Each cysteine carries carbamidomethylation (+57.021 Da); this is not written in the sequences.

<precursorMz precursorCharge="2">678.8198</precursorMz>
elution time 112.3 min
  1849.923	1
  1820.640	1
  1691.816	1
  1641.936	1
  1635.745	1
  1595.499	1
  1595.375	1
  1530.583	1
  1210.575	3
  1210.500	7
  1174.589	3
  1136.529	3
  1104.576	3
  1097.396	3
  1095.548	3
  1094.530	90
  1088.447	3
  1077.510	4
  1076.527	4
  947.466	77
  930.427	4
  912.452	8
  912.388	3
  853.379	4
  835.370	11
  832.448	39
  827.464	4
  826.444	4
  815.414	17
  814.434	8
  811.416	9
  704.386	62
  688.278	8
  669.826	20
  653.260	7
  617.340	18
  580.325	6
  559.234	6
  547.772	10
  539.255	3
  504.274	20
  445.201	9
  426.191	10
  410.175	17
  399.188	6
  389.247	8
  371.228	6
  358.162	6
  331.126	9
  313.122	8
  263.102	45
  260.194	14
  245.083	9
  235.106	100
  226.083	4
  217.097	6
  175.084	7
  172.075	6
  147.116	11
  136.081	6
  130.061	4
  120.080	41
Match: DFFDQSLDEIK
Assignment confidence: very strong
Calculated mass: 1355.6245 Da; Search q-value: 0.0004; Measured neutral mass: 1355.625 Da; Order not shown by the fragments: D1-F2
Annotation: 147.116 (y1), 260.194 (y2), 389.247 (y3), 504.274 (y4), 617.340 (y5), 704.386 (y6), 832.448 (y7), 947.466 (y8), 1094.530 (y9), 547.772 (y9 2+), 263.102 (b2), 410.175 (b3), 653.260 (b5), 853.379 (b7), 371.228 (y3-H2O), 814.434 (y7-H2O), 815.414 (y7-NH3), 930.427 (y8-NH3), 1076.527 (y9-H2O), 1077.510 (y9-NH3), 539.255 (y9-NH3 2+), 835.370 (b7-H2O), 235.106 (a2), 669.826 (precursor-H2O 2+), 331.126 (int DQS), 358.162 (int LDE), 120.080 (Imm-F)

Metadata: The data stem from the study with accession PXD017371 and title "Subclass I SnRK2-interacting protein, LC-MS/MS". Source organism: Arabidopsis thaliana. Co-IP with anti-GFP MicroBeads, in-gel Trypsin/Lys-C digestion, GL-Tip SDB/GC desalting; nanoLC (C18 monolithic column) with TripleTOF 5600, top 20 data-dependent MS/MS. Sample conditions: material: seedlings, GFP immunoprecipitate; extract: anti-GFP co-immunoprecipitation. The enzyme used for digestion was trypsin. Instrument = TripleTOF 5600.